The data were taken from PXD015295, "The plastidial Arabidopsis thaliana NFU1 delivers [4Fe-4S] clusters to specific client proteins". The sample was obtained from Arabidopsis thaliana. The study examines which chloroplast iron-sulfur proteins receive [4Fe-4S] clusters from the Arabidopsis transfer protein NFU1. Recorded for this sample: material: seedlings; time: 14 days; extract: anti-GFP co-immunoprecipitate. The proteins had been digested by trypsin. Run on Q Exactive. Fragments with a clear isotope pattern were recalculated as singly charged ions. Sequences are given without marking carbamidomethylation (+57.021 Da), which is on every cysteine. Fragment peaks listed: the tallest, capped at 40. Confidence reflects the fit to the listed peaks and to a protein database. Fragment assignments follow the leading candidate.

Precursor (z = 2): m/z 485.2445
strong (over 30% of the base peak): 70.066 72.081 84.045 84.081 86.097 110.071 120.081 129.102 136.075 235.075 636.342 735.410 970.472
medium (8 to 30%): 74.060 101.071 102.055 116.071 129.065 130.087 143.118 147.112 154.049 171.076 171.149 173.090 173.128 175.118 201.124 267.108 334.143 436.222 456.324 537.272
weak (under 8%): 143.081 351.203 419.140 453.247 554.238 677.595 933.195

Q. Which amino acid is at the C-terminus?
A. That is arginine (R).

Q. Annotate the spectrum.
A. y1 175.118 | y4 436.222 | y5 537.272 | y6 636.342 | y7 735.410 | b2 235.075 | b3 334.143 | b2-CH4SO 171.076 | immonium V 72.081 | immonium T 74.060 | immonium F 120.081

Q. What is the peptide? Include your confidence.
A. SM(+15.99)VVTGGFR (prob. 99%)

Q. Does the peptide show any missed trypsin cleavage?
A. The peptide contains none.

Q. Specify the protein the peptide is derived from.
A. DEAD-box ATP-dependent RNA helicase 50 (RH50, Q8GUG7), residues 483 to 491; number of other genes with the same peptide: 2.